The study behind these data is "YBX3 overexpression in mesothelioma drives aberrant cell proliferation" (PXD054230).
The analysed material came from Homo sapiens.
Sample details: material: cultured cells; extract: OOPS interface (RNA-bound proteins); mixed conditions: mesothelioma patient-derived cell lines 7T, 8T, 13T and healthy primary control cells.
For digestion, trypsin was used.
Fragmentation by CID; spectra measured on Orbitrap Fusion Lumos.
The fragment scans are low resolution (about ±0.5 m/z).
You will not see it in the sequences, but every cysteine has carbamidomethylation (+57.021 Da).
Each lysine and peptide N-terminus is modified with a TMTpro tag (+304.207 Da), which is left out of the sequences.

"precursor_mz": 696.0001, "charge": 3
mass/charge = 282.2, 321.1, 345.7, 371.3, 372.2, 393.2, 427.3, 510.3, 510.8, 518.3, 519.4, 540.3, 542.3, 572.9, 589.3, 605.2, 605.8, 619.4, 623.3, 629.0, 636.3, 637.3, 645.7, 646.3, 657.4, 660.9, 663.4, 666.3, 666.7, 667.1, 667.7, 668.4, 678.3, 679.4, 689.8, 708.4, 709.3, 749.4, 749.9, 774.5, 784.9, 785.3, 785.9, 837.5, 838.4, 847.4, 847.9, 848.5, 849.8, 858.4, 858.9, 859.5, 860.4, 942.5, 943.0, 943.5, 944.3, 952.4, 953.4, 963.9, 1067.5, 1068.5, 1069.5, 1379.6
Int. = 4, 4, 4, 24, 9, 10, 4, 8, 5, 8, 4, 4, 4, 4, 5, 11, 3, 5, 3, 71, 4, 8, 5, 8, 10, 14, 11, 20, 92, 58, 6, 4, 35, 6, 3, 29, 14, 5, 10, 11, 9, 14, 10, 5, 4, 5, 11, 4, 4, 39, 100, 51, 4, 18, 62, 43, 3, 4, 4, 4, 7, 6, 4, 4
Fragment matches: y4 371.3, y5 518.3, y6 589.3, y8 837.5, y9 952.4, y10 1067.5, b4 637.3, b5 708.4, b12++ 749.4, b13++ 785.3, b14++ 858.4, b16++ 942.5, b4-H2O 619.4, b5 13C 709.3
Candidate peptides:
1. SSASAPDVDDPEAFPALA plus a sodium ion in place of a proton (+21.982 Da), site not determined - low, 40%
Precursor neutral mass: 2084.978 Da